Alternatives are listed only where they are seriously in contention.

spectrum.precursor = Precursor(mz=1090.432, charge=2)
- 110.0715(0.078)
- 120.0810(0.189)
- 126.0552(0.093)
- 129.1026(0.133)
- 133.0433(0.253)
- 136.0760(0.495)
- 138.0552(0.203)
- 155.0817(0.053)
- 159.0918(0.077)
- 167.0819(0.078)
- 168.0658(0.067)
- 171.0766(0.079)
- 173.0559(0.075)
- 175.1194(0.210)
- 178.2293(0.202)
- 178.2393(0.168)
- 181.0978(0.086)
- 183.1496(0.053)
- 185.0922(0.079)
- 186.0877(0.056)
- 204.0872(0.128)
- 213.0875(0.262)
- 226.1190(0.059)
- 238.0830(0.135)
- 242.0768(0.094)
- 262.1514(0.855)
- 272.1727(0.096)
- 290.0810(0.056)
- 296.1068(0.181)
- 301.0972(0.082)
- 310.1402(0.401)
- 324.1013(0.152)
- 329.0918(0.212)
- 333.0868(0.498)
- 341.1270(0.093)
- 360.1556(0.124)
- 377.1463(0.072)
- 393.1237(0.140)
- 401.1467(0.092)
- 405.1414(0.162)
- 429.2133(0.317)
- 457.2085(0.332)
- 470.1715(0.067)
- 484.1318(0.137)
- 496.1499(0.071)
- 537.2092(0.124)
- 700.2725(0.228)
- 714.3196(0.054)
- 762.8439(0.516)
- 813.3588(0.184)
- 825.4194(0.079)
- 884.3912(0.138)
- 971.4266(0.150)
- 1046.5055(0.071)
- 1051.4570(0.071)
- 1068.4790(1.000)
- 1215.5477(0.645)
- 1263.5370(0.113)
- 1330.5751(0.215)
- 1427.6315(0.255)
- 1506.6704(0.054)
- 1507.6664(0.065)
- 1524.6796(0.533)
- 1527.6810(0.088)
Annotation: 1068.48 -> y9 | 262.15 -> y2 | 1215.55 -> y10 | 1524.68 -> y13 | 762.84 -> y13++ | 333.09 -> b2 | 136.08 -> imm Y | 310.14 -> int(PPD) | 457.21 -> int(PPDF) | 213.09 -> int(PD) | 1427.63 -> y12 | 133.04 -> imm C(cam) | 700.27 -> y5 | 1330.58 -> y11 | 175.12 -> y1 | 120.08 -> imm F | 813.36 -> y6 | 296.11 -> int(C(cam)Y-CO) | 324.10 -> int(C(cam)Y) | 971.43 -> y8 | 884.39 -> y7 | 484.13 -> int(C(cam)YC(cam)) | 360.16 -> y3-NH3 | 537.21 -> y4 | 185.09 -> int(PS) | 167.08 -> int(PS-H2O) | 173.06 -> b1 | 1051.46 -> y9-NH3 | 496.15 -> b3 | 470.17 -> int(C(cam)PPD) | 1507.67 -> y13-NH3 | 1506.67 -> y13-H2O | 714.32 -> y12++
What it could be: {"(carb)-EC(cam)YC(cam)PPDFPSALYC(cam)DSR": "90%"}
Mods: carbamylation on the N-terminus, carbamidomethylation on C2, carbamidomethylation on C4 and carbamidomethylation on C14; Intensity explained: 72%; Backbone bonds with an ion: 15 of 16; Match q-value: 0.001; Protein: Prolargin (PRELP, P51888); Protein positions: 76-92; Precursor neutral mass: 2178.849 Da; Order not shown by the fragments: C14-D15

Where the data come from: The sample was prepared from Homo sapiens. Recorded for this sample: material: nucleus pulposus; treatment: ex vivo explant culture with heavy arginine and lysine in hypoxia (1% oxygen); time: 7 days; medium: arginine- and lysine-free alpha-MEM with 10% dialysed FBS, Arg6 and Lys4. Protease: trypsin. MS2 spectra: HCD, acquired on Orbitrap Fusion Lumos.